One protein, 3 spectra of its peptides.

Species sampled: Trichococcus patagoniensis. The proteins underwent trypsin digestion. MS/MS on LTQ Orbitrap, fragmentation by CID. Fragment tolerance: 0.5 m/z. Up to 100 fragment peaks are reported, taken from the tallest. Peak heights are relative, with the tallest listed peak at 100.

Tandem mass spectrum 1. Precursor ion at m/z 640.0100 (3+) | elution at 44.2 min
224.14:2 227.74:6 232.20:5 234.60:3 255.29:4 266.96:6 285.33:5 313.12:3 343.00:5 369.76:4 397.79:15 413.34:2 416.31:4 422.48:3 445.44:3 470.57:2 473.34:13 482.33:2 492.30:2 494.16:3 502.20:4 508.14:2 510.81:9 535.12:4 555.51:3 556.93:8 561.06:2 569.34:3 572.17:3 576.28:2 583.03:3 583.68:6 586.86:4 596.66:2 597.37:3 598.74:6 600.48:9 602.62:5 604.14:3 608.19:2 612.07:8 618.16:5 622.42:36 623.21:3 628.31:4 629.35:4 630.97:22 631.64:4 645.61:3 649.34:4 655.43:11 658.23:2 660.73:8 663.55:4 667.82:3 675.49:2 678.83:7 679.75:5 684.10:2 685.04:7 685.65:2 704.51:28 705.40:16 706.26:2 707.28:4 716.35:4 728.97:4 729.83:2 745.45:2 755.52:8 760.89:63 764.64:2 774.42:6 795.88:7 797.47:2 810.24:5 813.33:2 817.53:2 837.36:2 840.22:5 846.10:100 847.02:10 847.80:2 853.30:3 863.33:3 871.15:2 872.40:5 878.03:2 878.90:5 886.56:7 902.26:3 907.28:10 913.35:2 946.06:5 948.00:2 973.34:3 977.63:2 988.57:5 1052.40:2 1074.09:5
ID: NLGLISEVFKDGNDLQR
Reliability: 99%
Fragment annotation:
227.74,b(2)
397.79,b(4) or y(10)+++
473.34,y(8)++
704.51,y(12)++
760.89,y(13)++
846.10,y(15)++
973.34,b(9)

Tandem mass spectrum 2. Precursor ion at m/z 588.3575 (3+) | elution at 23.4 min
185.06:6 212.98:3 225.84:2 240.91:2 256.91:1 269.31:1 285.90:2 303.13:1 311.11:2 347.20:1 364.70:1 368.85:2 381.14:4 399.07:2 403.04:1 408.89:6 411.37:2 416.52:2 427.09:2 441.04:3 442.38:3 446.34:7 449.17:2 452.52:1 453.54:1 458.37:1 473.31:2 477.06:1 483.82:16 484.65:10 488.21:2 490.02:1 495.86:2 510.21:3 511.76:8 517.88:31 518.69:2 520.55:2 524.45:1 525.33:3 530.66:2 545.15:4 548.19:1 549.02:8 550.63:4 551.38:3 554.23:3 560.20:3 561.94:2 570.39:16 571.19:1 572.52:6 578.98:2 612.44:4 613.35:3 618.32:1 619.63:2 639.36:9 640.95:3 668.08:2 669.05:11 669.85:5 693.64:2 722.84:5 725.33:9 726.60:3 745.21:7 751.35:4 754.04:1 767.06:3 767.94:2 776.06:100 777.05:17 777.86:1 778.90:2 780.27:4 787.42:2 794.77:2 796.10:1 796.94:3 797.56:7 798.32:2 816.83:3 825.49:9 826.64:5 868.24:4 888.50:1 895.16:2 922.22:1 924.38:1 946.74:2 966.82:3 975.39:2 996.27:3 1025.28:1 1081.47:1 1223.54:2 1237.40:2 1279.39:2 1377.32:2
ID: IVTLLKEAGAKEVHVR
Reliability: 99%
Fragment annotation:
212.98,b(2)
411.37,y(3)
483.82,y(9)++
510.21,y(4)
517.88,y(14)+++
612.44,y(11)++
639.36,y(5)
669.05,y(12)++
725.33,y(13)++
776.06,y(14)++
797.56,b(7)
825.49,y(15)++

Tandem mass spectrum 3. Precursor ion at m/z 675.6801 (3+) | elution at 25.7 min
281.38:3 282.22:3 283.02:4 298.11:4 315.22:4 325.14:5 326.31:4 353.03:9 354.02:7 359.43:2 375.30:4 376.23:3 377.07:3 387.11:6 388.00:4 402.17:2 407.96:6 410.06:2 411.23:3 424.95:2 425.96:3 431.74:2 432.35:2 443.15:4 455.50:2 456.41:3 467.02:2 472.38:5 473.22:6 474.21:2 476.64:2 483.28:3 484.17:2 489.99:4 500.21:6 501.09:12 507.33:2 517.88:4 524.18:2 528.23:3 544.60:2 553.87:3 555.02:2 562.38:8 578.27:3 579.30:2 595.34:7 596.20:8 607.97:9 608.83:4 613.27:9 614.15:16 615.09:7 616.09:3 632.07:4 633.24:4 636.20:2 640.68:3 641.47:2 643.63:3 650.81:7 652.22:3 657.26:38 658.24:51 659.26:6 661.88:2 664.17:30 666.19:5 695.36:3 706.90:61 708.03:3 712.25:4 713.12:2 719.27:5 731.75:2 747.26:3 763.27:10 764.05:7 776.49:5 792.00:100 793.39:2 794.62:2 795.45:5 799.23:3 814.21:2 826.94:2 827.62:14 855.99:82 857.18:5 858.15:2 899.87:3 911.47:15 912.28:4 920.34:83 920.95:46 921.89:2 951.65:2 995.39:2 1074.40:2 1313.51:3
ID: GQEGAGIVSC(+57.02)DEGKLLVHR
Reliability: 99%
Fragment annotation:
315.22,b(3)
411.23,y(3)
443.15,b(5)
500.21,b(6)
524.18,y(4)
613.27,b(7)
614.15,y(10)++ or y(17)+++
657.26,y(11)++
706.90,y(12)++
712.25,b(8)
763.27,y(13)++
792.00,y(14)++
827.62,y(15)++
855.99,y(16)++
911.47,y(17)-H2O++
920.34,y(17)++
1074.40,b(11)

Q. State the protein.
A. Amidophosphoribosyltransferase (purF, A0A2T5IIH2).

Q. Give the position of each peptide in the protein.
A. GQEGAGIVSCDEGKLLVHR (38-56), NLGLISEVFKDGNDLQR (57-73), IVTLLKEAGAKEVHVR (370-385).

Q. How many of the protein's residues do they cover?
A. The covered part amounts to 52 of 486 residues (11%).